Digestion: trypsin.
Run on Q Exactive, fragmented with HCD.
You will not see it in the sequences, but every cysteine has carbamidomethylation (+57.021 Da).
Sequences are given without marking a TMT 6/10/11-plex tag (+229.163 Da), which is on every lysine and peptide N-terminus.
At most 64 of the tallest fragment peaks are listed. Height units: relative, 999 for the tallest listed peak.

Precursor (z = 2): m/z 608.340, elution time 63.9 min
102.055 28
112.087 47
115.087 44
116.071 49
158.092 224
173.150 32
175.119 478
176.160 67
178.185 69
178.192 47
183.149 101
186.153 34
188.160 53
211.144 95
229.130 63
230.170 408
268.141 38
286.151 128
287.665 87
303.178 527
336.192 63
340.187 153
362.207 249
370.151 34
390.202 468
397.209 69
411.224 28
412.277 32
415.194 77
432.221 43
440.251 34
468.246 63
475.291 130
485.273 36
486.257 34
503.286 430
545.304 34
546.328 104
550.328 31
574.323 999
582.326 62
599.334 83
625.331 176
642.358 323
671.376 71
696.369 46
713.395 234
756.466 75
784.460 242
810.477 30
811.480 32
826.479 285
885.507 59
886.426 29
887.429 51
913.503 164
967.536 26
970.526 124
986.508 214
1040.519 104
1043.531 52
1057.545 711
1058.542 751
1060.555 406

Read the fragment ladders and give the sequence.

Precursor m/z 608.340, charge 2+, neutral mass 1214.665 Da.

Starting from water plus a proton (19.018), the y series reads from the C-terminus:
y1 175.119: +156.101 = R
y ion 303.178: +128.059 = tentatively Q, or A + G, order unknown
y ion 432.221: +129.043 = E
y ion 545.304: +113.083 = L/I
y ion 642.358: +97.054 = P
y ion 713.395: +71.037 = A
y ion 826.479: +113.084 = L/I
Taking the last y ion from MH+ leaves 389.19 = C(+57.02) with the terminal +229.16

b series from the N-terminal end, starting value H+ (1.007):
b1 390.202: +389.195 = C(+57.02) with the terminal +229.16
b2 503.286: +113.084 = L/I
b3 574.323: +71.037 = A
b4 671.376: +97.053 = P
b5 784.460: +113.084 = L/I
b6 913.503: +129.043 = E
b7 970.526: +57.023 = G
Remaining mass between the last b ion and MH+ - H2O: 227.14 = tentatively A + R, or L/I + N, or Q + V, order unknown

Given the precursor mass, the b ion at 970.526 and the y ion at 175.119 break bonds that are 71.04 apart: A

The peptide in the match is CLAPLEGAR, at 1214.664 Da by calculation. The ladders do not distinguish L from I.

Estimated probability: 99%
Explained peaks: 574.32 b3, 303.18 y3, 175.12 y1, 390.20 b1, 503.29 b2, 230.17 intact tag, 642.36 y6, 826.48 y8, 362.21 a1, 784.46 b5, 713.40 y7, 158.09 y1-NH3, 625.33 y6-NH3, 913.50 b6, 340.19 int(PLE), 475.29 a2, 286.15 y3-NH3, 970.53 b7, 546.33 a3, 183.15 int(PL-CO), 211.14 int(PL), 599.33 prec-H2O^2, 415.19 y4-NH3, 756.47 a5, 671.38 b4, 397.21 int(PLEG), 468.25 int(PLEGA), 229.13 y2-NH3, 885.51 a6, 112.09 immonium R-NH3, 696.37 y7-NH3, 432.22 y4, 485.27 b2-H2O, 545.30 y5, 411.22 int(APLE), 102.06 immonium E